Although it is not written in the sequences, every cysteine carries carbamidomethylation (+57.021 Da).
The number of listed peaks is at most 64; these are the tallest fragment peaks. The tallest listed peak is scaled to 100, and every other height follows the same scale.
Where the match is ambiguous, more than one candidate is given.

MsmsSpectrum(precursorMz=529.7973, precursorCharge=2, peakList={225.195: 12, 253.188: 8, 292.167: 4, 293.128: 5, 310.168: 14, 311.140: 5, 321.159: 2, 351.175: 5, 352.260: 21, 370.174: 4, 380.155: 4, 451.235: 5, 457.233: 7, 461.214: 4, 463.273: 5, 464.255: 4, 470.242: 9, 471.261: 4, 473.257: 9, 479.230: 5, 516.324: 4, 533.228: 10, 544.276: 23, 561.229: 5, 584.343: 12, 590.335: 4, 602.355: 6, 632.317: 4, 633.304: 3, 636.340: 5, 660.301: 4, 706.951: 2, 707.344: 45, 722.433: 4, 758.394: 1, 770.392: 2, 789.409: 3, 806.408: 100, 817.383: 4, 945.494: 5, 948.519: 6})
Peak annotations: nothing assigned
Candidate sequences: no confident match

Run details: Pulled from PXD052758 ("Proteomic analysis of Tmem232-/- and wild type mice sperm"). The origin of the sample is Mus musculus. The sample: material: sperm from caudal epididymis; time: 8 weeks old; multiplexed genotypes: Tmem232 knockout and wild type. The peptides come from proteins digested with trypsin. The measurements were made on timsTOF Pro. The software merged each recognised isotope cluster into one peak at charge 1.